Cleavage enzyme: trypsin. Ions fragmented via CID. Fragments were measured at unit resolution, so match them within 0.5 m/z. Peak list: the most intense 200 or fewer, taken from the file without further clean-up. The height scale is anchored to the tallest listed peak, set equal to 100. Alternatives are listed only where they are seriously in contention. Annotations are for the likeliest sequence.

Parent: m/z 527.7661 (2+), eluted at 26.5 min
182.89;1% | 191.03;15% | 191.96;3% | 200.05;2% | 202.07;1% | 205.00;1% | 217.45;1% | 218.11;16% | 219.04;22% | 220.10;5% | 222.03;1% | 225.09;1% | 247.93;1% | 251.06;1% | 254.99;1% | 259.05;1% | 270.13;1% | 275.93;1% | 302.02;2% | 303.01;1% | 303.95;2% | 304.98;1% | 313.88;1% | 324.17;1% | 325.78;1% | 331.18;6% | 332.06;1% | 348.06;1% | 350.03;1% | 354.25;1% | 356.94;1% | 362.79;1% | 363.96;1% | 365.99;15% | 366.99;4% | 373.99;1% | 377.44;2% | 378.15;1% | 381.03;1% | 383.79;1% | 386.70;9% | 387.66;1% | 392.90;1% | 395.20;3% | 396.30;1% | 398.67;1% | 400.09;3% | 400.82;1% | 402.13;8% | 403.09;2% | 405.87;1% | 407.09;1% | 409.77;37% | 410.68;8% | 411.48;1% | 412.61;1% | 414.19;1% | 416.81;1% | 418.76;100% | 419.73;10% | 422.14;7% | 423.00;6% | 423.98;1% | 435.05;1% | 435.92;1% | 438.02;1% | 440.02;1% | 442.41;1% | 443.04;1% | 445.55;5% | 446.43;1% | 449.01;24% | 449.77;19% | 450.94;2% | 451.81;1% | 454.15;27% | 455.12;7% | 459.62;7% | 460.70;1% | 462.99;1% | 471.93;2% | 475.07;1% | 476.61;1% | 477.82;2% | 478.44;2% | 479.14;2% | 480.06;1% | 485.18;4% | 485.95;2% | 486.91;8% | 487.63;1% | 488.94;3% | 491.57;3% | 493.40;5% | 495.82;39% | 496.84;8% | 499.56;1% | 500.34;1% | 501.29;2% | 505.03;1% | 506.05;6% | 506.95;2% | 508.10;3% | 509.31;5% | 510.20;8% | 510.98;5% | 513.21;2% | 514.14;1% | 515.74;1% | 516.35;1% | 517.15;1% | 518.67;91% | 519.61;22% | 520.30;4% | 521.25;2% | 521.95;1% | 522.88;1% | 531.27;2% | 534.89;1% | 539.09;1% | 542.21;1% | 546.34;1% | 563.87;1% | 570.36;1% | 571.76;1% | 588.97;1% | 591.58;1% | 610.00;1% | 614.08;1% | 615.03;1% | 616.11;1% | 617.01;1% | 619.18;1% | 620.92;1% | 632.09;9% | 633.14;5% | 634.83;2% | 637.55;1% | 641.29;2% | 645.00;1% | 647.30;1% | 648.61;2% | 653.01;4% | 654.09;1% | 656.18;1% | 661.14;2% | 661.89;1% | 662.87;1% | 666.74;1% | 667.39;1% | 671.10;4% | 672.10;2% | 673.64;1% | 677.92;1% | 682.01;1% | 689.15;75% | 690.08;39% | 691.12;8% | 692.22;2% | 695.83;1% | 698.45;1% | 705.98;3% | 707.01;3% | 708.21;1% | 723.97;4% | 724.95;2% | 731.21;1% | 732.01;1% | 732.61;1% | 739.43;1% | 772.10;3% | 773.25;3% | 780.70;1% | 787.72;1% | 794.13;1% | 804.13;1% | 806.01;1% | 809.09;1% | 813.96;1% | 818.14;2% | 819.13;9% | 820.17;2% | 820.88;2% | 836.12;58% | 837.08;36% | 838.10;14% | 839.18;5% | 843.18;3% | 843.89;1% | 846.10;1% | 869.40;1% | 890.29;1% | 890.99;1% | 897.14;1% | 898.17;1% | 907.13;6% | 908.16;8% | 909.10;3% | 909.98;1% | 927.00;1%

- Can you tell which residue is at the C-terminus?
  K (lysine).

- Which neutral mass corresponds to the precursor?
  1053.518 Da, where the mass equals 2 times (m/z − 1.00728).

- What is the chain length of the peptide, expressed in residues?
  10 amino acid residues.

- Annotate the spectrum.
    218.11 y2+
  331.18 y3+
  402.13 y4+
  531.27 y5+
  632.09 y6+
  689.15 y7+
  836.12 y8+
  418.76 y8++
  907.13 y9+
  454.15 y9++
  219.04 b2+
  365.99 b3+
  653.01 b6+
  908.16 b9+
  671.10 y7-H2O+
  818.14 y8-H2O+
  409.77 y8-H2O++
  506.05 b5-H2O+
  191.03 a2+
  819.13 b8-H2O+ or y8-NH3+
  518.67 precursor-H2O++
  366.99 b3+ isotope
  403.09 y4+ isotope
  506.95 b5-H2O+ isotope
  633.14 y6+ isotope
  654.09 b6+ isotope
  690.08 y7+ isotope
  837.08 y8+ isotope
  909.10 b9+ isotope

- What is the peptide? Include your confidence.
  FAM(ox)GTEAIAK
Reliability: 99%

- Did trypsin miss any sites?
  Missed sites: 0.

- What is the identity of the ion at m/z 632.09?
  For m/z 632.09, the assignment is y6+: the last 6 residues (TEAIAK), charge 1+.